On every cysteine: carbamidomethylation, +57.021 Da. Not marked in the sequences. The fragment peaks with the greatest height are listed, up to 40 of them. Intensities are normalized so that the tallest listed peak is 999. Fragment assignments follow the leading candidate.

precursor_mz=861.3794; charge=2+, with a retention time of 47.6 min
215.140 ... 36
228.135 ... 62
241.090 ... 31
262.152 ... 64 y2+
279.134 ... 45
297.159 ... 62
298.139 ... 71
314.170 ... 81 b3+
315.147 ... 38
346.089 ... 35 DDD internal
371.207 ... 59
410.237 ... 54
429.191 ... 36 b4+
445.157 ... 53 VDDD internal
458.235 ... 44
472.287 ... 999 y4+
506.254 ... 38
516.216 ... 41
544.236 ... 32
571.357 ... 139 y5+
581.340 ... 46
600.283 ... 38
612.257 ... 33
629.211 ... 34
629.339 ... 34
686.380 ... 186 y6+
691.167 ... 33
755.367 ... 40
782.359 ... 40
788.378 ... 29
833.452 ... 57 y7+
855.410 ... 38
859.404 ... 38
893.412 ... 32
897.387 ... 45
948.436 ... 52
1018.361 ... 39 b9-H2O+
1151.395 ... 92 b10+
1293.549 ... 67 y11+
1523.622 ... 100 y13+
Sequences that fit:
1. VVDDDDDDFDVPISR	confident, 99%
Modifications: none
Formula: C72H108N18O31
Calculated mass: 1720.7428 Da
Intensity explained: 63%
Bonds covered: 8 of 14
Measured neutral mass: 1720.744 Da
Residues the ladder does not order: P12-I13, S14-R15

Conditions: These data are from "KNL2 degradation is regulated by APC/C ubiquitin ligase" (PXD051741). The sample was taken from Arabidopsis thaliana. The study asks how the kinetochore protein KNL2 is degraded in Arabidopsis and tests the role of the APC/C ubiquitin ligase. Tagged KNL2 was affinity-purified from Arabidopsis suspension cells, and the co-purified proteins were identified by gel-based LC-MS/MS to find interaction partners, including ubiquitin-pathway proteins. Recorded for this sample: extract: IgG bead affinity purification, in-gel tryptic digest. For digestion, trypsin was used. Mass spectrometer used: maXis.